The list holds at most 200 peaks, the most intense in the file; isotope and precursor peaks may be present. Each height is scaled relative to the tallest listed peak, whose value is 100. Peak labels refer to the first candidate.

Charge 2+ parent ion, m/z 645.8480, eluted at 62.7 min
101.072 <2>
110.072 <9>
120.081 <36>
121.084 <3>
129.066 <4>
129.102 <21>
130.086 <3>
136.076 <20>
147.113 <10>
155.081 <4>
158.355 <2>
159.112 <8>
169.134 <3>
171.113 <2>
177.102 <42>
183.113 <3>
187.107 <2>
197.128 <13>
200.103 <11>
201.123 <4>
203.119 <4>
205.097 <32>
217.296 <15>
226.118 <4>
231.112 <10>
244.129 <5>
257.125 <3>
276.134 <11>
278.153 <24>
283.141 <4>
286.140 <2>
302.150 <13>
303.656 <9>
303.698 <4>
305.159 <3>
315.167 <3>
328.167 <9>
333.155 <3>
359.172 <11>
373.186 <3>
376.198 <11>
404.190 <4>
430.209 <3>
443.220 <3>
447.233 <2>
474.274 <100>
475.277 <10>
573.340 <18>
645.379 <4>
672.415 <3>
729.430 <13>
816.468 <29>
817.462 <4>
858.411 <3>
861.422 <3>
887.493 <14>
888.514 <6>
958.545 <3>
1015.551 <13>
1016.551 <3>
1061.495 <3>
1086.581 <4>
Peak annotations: 147.113 y1 | 278.153 y2 | 474.274 y4 | 573.340 y5 | 672.415 y6 | 729.430 y7 | 816.468 y8 | 887.493 y9 | 958.545 y10 | 1015.551 y11 | 1086.581 y12 | 205.097 b2 | 276.134 b3 | 333.155 b4 | 404.190 b5 | 129.102 y1-H2O | 130.086 y1-NH3 | 177.102 a2 | 305.159 a4 | 376.198 a5 | 101.072 AG-CO internal | 129.066 AG internal | 169.134 VP-CO internal | 197.128 VP internal | 200.103 AGA internal | 226.118 SGV-H2O internal | 244.129 SGV internal | 315.167 ASGV internal | 328.167 PVM internal | 120.081 imm. F | 121.084 imm. F isotope | 475.277 y4 isotope | 1016.551 y11 isotope
Best match: GFAGAASGVVPVMK - 0.99
Modified residues: none | Monoisotopic mass: 1289.6802 Da | Error: +1.0 ppm | Bonds covered: 11 of 13 | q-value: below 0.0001 | Source protein: Ribonucleoside-diphosphate reductase (nrdE, A0AAX1K5T3) | Position in protein: 217-230

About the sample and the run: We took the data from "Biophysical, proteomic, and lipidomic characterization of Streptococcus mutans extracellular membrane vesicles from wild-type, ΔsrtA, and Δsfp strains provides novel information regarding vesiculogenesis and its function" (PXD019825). Source organism: Streptococcus mutans serotype C. Recorded for this sample: material: cytoplasmic membrane; medium: Terleckyj defined medium; genotype: wild type. Enzyme: trypsin. Source instrument: Q Exactive HF.